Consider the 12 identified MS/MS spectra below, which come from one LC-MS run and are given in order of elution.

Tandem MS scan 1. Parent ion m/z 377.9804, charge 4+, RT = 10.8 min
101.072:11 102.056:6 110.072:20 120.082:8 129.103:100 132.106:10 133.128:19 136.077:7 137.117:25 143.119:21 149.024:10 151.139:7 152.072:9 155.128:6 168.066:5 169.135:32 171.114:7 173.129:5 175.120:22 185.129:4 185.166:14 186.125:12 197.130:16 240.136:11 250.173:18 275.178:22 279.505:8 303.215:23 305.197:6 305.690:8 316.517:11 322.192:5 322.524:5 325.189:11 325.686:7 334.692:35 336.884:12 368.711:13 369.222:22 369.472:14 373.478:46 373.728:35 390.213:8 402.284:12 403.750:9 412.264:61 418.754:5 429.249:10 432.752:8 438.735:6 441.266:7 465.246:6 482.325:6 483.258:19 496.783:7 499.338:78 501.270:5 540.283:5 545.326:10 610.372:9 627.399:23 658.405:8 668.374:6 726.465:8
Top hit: EKKDGKPVQPVKR
Confidence: confident
Monoisotopic mass: 1507.8835 Da; Mass error: +6.0 ppm; Measured neutral mass: 1507.892 Da; Residues whose order the peaks leave open: E1-D4, G5-K6
What each peak is: 101.072 imm Q; 102.056 a1; 169.135 int. PV-CO; 175.120 y1; 186.125 int. GK; 197.130 int. PV; 240.136 b2-H2O; 250.173 y4^2+; 275.178 y7^3+; 303.215 y2; 305.690 y5-NH3^2+; 325.189 int. PVQ; 334.692 b6-H2O^2+; 336.884 y9^3+; 373.478 precursor-H2O^4+; 373.728 precursor-H2O^4+ iso1; 402.284 y3; 403.750 y7-NH3^2+; 412.264 y7^2+; 429.249 int. KKDG; 432.752 b8-H2O^2+; 483.258 b4-H2O; 496.783 b9-H2O^2+; 499.338 y4; 501.270 b4; 540.283 b5-H2O; 610.372 y5-NH3; 627.399 y5; 668.374 b6-H2O; 726.465 y6

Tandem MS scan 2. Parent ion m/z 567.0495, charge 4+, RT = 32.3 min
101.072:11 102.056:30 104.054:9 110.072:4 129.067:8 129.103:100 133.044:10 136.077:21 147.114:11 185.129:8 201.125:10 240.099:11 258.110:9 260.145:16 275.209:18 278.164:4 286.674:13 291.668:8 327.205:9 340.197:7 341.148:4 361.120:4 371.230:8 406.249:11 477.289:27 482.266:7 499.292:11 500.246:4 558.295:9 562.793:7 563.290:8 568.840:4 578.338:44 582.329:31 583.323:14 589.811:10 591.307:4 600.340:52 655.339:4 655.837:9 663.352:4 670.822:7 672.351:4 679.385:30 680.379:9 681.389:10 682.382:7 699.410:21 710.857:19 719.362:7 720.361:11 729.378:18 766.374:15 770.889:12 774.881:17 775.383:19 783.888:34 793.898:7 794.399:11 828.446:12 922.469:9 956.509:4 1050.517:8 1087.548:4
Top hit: KLEQTVEQMKQNETTAMKK
Confidence: confident
Monoisotopic mass: 2264.1505 Da; Mass error: +8.1 ppm; Measured neutral mass: 2264.169 Da; Residues whose order the peaks leave open: K1-E3
What each peak is: 101.072 imm Q; 102.056 imm E; 104.054 imm M; 129.103 y1-H2O; 147.114 y1; 201.125 int. TV; 240.099 int. EQ-H2O; 258.110 int. EQ; 260.145 int. MK; 275.209 y2; 291.668 b5-H2O^2+; 340.197 y6^2+; 371.230 b3; 406.249 y3; 477.289 y4; 482.266 b4-NH3; 499.292 b4; 500.246 int. KQNE; 562.793 precursor-NH3^4+; 563.290 b14^3+; 578.338 y5; 582.329 b5-H2O; 589.811 y10^2+; 600.340 b5; 655.339 y11^2+; 663.352 b11-H2O^2+; 672.351 b11^2+; 679.385 y6; 681.389 b6-H2O; 682.382 b6-NH3; 699.410 b6; 710.857 y12-NH3^2+; 719.362 y12^2+; 720.361 b12-H2O^2+; 729.378 b12^2+; 774.881 y13-H2O^2+; 775.383 y13-NH3^2+; 783.888 y13^2+; 793.898 b13^2+; 794.399 b13^2+ iso1; 828.446 b7; 922.469 y8; 956.509 b8; 1050.517 y9; 1087.548 b9

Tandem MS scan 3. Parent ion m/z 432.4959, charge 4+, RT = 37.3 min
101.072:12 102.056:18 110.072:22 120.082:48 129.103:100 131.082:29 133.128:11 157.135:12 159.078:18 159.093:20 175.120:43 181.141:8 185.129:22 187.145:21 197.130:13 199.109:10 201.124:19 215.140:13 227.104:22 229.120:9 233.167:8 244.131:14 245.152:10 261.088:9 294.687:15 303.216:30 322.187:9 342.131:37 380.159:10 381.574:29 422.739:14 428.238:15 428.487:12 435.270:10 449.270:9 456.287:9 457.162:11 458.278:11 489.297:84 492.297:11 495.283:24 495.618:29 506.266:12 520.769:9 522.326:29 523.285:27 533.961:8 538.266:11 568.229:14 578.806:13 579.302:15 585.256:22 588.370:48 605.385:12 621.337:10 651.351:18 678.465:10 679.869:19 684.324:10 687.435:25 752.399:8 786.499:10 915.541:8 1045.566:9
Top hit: KDPEDVKEVVVWKR
Confidence: confident
Monoisotopic mass: 1725.9414 Da; Mass error: +7.6 ppm; Measured neutral mass: 1725.954 Da; Residues whose order the peaks leave open: K1-D2, P3-D5
What each peak is: 102.056 imm E; 159.093 imm W; 175.120 y1; 201.124 int. EV-CO; 227.104 b2-NH3; 229.120 int. EV; 244.131 b2; 245.152 y3^2+; 294.687 y4^2+; 303.216 y2; 342.131 int. DPE; 381.574 y9^3+; 428.238 precursor-NH3^4+; 428.487 precursor-NH3^4+ iso1; 449.270 y7-H2O^2+; 456.287 int. VKEV; 457.162 int. DPED; 458.278 y7^2+; 489.297 y3; 495.283 y12^3+; 495.618 y12^3+ iso1; 520.769 b9^2+; 522.326 y8^2+; 568.229 b5-NH3; 585.256 b5; 588.370 y4; 684.324 b6; 687.435 y5; 786.499 y6; 915.541 y7

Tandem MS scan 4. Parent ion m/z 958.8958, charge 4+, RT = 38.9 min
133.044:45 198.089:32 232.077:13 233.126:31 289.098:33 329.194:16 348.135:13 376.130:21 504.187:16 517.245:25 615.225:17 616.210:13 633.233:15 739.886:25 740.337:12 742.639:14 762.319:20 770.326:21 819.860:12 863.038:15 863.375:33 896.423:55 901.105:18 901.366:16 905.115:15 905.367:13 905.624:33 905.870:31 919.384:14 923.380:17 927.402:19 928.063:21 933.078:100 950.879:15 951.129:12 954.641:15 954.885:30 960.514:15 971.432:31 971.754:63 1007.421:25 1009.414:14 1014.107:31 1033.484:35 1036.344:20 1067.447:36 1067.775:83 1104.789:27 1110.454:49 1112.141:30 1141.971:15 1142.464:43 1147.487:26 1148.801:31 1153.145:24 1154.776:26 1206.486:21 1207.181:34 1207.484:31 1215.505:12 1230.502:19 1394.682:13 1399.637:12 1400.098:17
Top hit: GSAC[+57.0215]QEC[+57.0215]QDPNRFGPDC[+57.0215]QSVC[+57.0215]SC[+57.0215]VHGVC[+57.0215]NHGPR
Confidence: confident
Monoisotopic mass: 3831.5236 Da; Mass error: +8.0 ppm; Measured neutral mass: 3831.554 Da; Residues whose order the peaks leave open: G1-A3, Q8-D9, P10-R12, P15-D16, C21-V24, G26-V27, C28-H30, G31-R33
What each peak is: 133.044 imm C(cam); 198.089 b3-H2O; 232.077 int. AC[+57.0215]; 289.098 int. C[+57.0215]Q; 329.194 y3; 348.135 a4; 376.130 b4; 504.187 b5; 517.245 y9^2+; 615.225 b6-H2O; 616.210 b6-NH3; 633.233 b6; 740.337 y6; 742.639 y19^3+; 770.326 y13^2+; 819.860 y14^2+; 863.375 y15^2+; 896.423 y8; 901.366 b16-H2O^2+; 905.115 y30^4+; 905.367 y30^4+ iso1; 905.624 y30^4+ iso2; 905.870 y30^4+ iso3; 927.402 y16^2+; 933.078 y24^3+; 954.641 precursor-NH3^4+; 954.885 precursor-NH3^4+ iso1; 1007.421 y17^2+; 1014.107 y26^3+; 1033.484 y9; 1036.344 b9; 1067.447 y27^3+; 1067.775 y27^3+ iso1; 1110.454 y28^3+; 1141.971 y20^2+; 1153.145 y29^3+; 1206.486 y30^3+; 1215.505 y21^2+

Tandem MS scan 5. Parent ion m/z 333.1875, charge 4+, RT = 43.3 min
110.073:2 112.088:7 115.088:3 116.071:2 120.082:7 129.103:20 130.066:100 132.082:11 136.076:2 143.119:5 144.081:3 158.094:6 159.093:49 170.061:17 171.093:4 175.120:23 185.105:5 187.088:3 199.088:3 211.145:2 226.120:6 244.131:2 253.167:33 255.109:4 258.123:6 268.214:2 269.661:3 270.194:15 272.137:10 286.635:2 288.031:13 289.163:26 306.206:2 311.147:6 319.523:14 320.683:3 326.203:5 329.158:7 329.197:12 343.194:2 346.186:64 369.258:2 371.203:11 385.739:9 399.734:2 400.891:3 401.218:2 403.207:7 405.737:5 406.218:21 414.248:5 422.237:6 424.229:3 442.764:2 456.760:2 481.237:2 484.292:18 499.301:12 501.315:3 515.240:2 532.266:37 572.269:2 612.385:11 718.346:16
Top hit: LRVDKWWGNR
Confidence: confident
Monoisotopic mass: 1328.7102 Da; Mass error: +8.0 ppm; Measured neutral mass: 1328.721 Da; Residues whose order the peaks leave open: none
What each peak is: 112.088 imm R-NH3; 158.094 y1-NH3; 159.093 imm W; 175.120 y1; 244.131 int. DK; 253.167 b2-NH3; 258.123 y4-NH3^2+; 270.194 b2; 272.137 y2-NH3; 289.163 y2; 329.158 y3-NH3; 346.186 y3; 369.258 b3; 371.203 int. RVD; 399.734 b6^2+; 406.218 y9^3+; 481.237 y7^2+; 484.292 b4; 499.301 int. RVDK; 515.240 y4-NH3; 532.266 y4; 612.385 b5; 718.346 y5

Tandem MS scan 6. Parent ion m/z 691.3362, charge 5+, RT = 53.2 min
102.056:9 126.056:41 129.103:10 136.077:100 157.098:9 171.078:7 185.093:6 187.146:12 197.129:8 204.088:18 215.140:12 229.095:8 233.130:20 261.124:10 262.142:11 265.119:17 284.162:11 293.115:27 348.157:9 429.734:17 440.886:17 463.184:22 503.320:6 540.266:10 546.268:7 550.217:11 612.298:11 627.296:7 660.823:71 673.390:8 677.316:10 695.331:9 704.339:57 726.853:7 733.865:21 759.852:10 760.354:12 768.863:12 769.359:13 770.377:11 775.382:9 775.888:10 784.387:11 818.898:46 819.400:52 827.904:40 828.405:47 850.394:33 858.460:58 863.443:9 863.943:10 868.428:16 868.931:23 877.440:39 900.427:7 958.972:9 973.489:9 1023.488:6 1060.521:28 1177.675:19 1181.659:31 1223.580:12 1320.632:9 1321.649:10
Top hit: ITSPDKPRPMPMDTSVYESPYSDPEELKDK
Confidence: probable
Monoisotopic mass: 3451.6163 Da; Mass error: +8.2 ppm; Measured neutral mass: 3451.645 Da; Residues whose order the peaks leave open: I1-T2, S3-D13, P24-E26, L27-K28, D29-K30
What each peak is: 102.056 imm E; 129.103 y1-H2O; 136.077 imm Y; 157.098 int. SP-CO; 185.093 int. SP; 187.146 a2; 197.129 b2-H2O; 215.140 b2; 233.130 int. PY-CO; 261.124 int. PY; 262.142 y2; 265.119 int. YE-CO; 284.162 b3-H2O; 293.115 int. YE; 348.157 int. SPY; 429.734 y7^2+; 440.886 y11^3+; 463.184 int. PYSD; 503.320 y4; 612.298 y10^2+; 660.823 y11^2+; 695.331 y12-H2O^2+; 704.339 y12^2+; 733.865 b13^2+; 759.852 y13-H2O^2+; 760.354 y13-NH3^2+; 768.863 y13^2+; 769.359 y13^2+ iso1; 775.382 b14-H2O^2+; 775.888 b14-H2O^2+ iso1; 784.387 b14^2+; 818.898 b15-H2O^2+; 819.400 b15-H2O^2+ iso1; 827.904 b15^2+; 828.405 b15^2+ iso1; 850.394 y14^2+; 858.460 y7; 868.428 b16-H2O^2+; 868.931 b16-NH3^2+; 877.440 b16^2+; 958.972 b17^2+; 973.489 y8; 1023.488 b18^2+; 1060.521 y9; 1223.580 y10; 1320.632 y11

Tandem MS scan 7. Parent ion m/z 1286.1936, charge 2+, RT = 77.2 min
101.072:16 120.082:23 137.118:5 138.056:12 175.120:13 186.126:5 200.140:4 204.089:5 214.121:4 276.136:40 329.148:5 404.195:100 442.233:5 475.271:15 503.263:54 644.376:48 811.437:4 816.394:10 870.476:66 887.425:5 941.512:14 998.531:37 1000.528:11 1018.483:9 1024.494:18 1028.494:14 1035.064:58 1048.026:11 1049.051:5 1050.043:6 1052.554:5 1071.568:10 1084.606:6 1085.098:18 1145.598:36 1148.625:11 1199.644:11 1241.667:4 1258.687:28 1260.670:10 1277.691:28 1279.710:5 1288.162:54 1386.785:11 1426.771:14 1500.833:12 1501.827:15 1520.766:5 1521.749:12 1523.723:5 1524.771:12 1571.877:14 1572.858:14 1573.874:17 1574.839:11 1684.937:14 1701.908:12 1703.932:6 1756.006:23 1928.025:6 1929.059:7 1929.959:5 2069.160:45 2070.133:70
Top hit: FQQVPTDALANKLFGAPEPSTIAR
Confidence: confident
Monoisotopic mass: 2570.3493 Da; Mass error: +9.1 ppm; Measured neutral mass: 2570.373 Da; Residues whose order the peaks leave open: F1-Q2, P5-D7, P17-E18, P19-A23
What each peak is: 101.072 imm Q; 120.082 imm F; 175.120 y1; 276.136 b2; 404.195 b3; 475.271 a4; 503.263 b4; 644.376 y6; 816.394 b7; 870.476 y8; 887.425 b8; 941.512 y9; 998.531 y10; 1000.528 b9; 1035.064 y20^2+; 1048.026 b20-NH3^2+; 1071.568 b10; 1084.606 y21^2+; 1145.598 y11; 1148.625 y22^2+; 1241.667 y12-NH3; 1258.687 y12; 1277.691 precursor-NH3^2+; 1386.785 y13; 1426.771 b13; 1500.833 y14; 1501.827 y14 iso1; 1571.877 y15; 1573.874 b14; 1684.937 y16; 1701.908 b16; 1756.006 y17; 1928.025 b18

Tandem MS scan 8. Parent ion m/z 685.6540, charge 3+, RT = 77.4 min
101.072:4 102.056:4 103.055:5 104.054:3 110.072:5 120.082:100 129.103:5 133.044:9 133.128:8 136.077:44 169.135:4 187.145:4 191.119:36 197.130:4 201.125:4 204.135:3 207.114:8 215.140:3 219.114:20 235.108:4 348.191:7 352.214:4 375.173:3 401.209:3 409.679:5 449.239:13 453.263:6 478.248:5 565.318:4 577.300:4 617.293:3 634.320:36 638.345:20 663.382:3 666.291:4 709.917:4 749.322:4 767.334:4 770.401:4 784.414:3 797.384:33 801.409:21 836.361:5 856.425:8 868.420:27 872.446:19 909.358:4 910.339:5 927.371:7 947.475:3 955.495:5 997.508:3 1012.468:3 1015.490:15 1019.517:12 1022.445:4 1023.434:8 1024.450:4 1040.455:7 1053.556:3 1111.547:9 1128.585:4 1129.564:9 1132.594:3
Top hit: AFEGFNTC[+57.0215]LFAYGQTGSGK
Confidence: confident
Monoisotopic mass: 2053.9204 Da; Mass error: +9.6 ppm; Measured neutral mass: 2053.940 Da; Residues whose order the peaks leave open: A1-F2, E3-N6, G16-S17, G18-K19
What each peak is: 101.072 imm Q; 102.056 imm E; 120.082 imm F; 129.103 y1-H2O; 133.044 imm C(cam); 136.077 imm Y; 191.119 a2; 204.135 y2; 207.114 int. AY-CO; 219.114 b2; 235.108 int. AY; 348.191 y4; 375.173 int. TC[+57.0215]L; 449.239 y5; 577.300 y6; 617.293 y7-NH3; 634.320 y7; 666.291 b6; 767.334 b7; 797.384 y8; 868.420 y9; 909.358 b8-H2O; 910.339 b8-NH3; 927.371 b8; 1012.468 a9; 1015.490 y10; 1022.445 b9-H2O; 1023.434 b9-NH3; 1040.455 b9; 1111.547 y11-NH3; 1128.585 y11

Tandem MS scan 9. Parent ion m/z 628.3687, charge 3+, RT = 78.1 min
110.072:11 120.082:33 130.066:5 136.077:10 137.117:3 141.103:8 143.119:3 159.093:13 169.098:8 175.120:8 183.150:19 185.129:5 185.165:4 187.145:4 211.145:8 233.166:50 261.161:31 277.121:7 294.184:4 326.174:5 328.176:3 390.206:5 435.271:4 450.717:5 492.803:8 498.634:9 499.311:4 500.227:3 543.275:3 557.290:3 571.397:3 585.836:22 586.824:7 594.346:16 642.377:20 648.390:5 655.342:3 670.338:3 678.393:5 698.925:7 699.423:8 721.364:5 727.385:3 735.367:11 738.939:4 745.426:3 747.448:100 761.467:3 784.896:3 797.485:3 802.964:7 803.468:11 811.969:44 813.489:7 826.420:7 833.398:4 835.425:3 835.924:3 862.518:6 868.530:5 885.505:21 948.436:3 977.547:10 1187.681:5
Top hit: IFEPILGEGRAEAVLLR
Confidence: confident
Monoisotopic mass: 1882.0676 Da; Mass error: +8.8 ppm; Measured neutral mass: 1882.084 Da; Residues whose order the peaks leave open: G7-E8, G9-E12, A13-L16
What each peak is: 120.082 imm F; 175.120 y1; 183.150 int. PI-CO; 211.145 int. PI; 233.166 a2; 261.161 b2; 277.121 int. FE; 390.206 b3; 492.803 y9^2+; 498.634 y14^3+; 571.397 y5; 585.836 y11^2+; 642.377 y12^2+; 698.925 y13^2+; 699.423 y13^2+ iso1; 738.939 y14-NH3^2+; 747.448 y14^2+; 802.964 y15-H2O^2+; 803.468 y15-H2O^2+ iso1; 811.969 y15^2+; 885.505 y16^2+

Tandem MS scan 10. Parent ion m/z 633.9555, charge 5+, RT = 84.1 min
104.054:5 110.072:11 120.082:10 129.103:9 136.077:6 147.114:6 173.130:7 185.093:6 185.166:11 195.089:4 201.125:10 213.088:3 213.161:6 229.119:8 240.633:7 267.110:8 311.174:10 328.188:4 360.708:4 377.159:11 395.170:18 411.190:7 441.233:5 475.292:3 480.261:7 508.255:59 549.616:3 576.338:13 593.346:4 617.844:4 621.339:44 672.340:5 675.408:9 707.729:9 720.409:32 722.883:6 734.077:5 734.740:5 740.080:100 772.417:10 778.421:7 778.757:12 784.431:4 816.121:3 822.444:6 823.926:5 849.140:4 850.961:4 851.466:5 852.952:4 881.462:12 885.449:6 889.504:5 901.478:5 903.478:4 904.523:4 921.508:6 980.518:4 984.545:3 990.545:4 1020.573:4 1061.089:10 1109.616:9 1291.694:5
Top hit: HEQILVLDPPTDLKFKGPFTDVVTTNLK
Confidence: confident
Monoisotopic mass: 3164.7122 Da; Mass error: +9.1 ppm; Measured neutral mass: 3164.741 Da; Residues whose order the peaks leave open: H1-E2, P10-D12, L13-K16, P18-F19, D21-V22, T25-L27
What each peak is: 110.072 imm H; 120.082 imm F; 129.103 y1-H2O; 147.114 y1; 173.130 int. VT-CO; 185.093 int. DP-CO; 185.166 int. LV-CO; 201.125 int. VT; 213.088 int. DP; 213.161 int. LV; 229.119 int. LD; 267.110 b2; 311.174 b5^2+; 328.188 int. VLD; 360.708 b6^2+; 377.159 b3-H2O; 395.170 b3; 411.190 int. DPPT; 475.292 y4; 480.261 a4; 508.255 b4; 576.338 y5; 593.346 a5; 617.844 y11^2+; 621.339 b5; 675.408 y6; 707.729 y19^3+; 720.409 b6; 740.080 y20^3+; 778.421 y21^3+; 778.757 y21^3+ iso1; 816.121 y22^3+; 849.140 y23^3+; 889.504 y8; 904.523 y16^2+; 990.545 y9; 1061.089 y19^2+; 1109.616 y20^2+; 1291.694 y12

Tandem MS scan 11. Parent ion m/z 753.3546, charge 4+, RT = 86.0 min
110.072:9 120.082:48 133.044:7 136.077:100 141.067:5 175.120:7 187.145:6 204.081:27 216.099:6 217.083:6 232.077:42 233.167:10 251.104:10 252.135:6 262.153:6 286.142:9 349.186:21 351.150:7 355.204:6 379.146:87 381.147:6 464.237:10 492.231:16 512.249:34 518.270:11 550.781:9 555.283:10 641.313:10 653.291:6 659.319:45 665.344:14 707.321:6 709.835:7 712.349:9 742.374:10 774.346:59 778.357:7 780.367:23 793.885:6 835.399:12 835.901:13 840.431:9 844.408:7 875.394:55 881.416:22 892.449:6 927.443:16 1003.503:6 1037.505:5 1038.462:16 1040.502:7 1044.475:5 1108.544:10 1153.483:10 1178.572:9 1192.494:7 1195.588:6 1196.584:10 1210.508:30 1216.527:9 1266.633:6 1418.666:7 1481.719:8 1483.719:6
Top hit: C[+57.0215]AFISQASATMHLPATIGDYTDFYSSR
Confidence: confident
Monoisotopic mass: 3009.3637 Da; Mass error: +8.5 ppm; Measured neutral mass: 3009.389 Da; Residues whose order the peaks leave open: C1-A2, S5-Q6, S8-H12, P14-A15
What each peak is: 110.072 imm H; 120.082 imm F; 133.044 a1; 136.077 imm Y; 175.120 y1; 204.081 a2; 216.099 int. SQ; 217.083 int. TD; 232.077 b2; 251.104 int. YS; 262.153 y2; 286.142 int. IGD; 349.186 y3; 351.150 a3; 379.146 b3; 464.237 a4; 492.231 b4; 512.249 y4; 555.283 int. PATIGD; 641.313 y5-H2O; 653.291 b12^2+; 659.319 y5; 707.321 b6; 709.835 b13^2+; 774.346 y6; 778.357 b7; 793.885 b15^2+; 835.399 b16-H2O^2+; 835.901 b16-NH3^2+; 844.408 b16^2+; 875.394 y7; 1038.462 y8; 1153.483 y9; 1192.494 y10-H2O; 1210.508 y10; 1418.666 b13

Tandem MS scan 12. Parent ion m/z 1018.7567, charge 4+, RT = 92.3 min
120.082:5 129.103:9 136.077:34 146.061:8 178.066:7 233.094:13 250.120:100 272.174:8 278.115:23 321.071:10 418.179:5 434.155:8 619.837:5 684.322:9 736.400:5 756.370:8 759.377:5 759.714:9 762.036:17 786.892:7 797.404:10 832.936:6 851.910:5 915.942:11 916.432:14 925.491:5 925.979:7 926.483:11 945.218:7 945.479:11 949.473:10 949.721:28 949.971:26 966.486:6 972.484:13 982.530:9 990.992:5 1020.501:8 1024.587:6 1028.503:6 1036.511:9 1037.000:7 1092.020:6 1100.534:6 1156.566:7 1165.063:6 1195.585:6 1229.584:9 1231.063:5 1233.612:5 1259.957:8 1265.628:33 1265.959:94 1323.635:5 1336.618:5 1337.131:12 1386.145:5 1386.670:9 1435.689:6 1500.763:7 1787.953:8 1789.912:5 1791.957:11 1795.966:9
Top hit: NYPSQEELIKVVDVEEQQLEESGPHDLTETSYLPR
Confidence: probable
Monoisotopic mass: 4070.9597 Da; Mass error: +9.3 ppm; Measured neutral mass: 4070.998 Da; Residues whose order the peaks leave open: N1-Y2, P3-K10, D13-V14, S22-L27, T28-E29, T30-L33, P34-R35
What each peak is: 136.077 imm Y; 250.120 a2; 272.174 y2; 278.115 b2; 684.322 int. PSQEEL; 736.400 y6; 786.892 y14^2+; 915.942 y16^2+; 949.473 y8-NH3; 966.486 y8; 972.484 y17^2+; 1036.511 y18^2+; 1092.020 y19-NH3^2+; 1100.534 y19^2+; 1156.566 y20-NH3^2+; 1165.063 y20^2+; 1229.584 y21^2+; 1265.628 y33^3+; 1265.959 y33^3+ iso1; 1336.618 y23^2+; 1337.131 y23^2+ iso1; 1386.145 y24^2+; 1435.689 y25^2+

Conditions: The sample was sourced from Homo sapiens. enzyme=trypsin. Ion dissociation was performed by HCD.